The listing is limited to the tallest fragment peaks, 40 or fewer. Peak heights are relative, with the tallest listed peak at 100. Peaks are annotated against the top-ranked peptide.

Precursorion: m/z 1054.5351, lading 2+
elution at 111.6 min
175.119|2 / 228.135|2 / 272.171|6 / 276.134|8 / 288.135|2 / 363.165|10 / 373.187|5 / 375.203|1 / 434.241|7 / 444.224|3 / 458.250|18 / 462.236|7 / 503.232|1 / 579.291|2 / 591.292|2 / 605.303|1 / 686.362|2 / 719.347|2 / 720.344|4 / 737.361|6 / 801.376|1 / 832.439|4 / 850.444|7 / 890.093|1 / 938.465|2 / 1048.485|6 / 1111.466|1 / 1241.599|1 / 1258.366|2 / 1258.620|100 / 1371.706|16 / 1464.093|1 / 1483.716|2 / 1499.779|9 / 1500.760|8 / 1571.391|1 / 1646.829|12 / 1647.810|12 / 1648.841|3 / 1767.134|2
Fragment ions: y1 175.119 | y2 272.171 | y3 458.250 | y5 720.344 | y8 1048.485 | y10 1258.620 | y11 1371.706 | y11^2 686.362 | y13 1646.829 | b4 363.165 | b5 462.236 | b7 737.361 | b8 850.444 | y10-NH3 1241.599 | b3-H2O 288.135 | b5-H2O 444.224 | b6-H2O 591.292 | b7-H2O 719.347 | b8-H2O 832.439 | a5 434.241 | internal-FQ 276.134 | internal-VFQ 375.203
Assignment: ASFGVFQIPIAQEFDWPR
Estimated probability: 99%
Modified residues: none; Formula: C101H142N24O26; Backbone bonds with an ion: 9 of 17; From protein: Major facilitator superfamily MFS_1 (Pden_2770, A1B5R0); Position in protein: 29-46; Organism: Paracoccus denitrificans

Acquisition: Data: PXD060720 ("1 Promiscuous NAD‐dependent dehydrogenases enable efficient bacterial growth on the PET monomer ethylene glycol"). The sample derives from Paracoccus denitrificans SD1. Experimental condition: material: cells. Enzymatic digestion was performed using trypsin. Instrument: Orbitrap Exploris 480, HCD.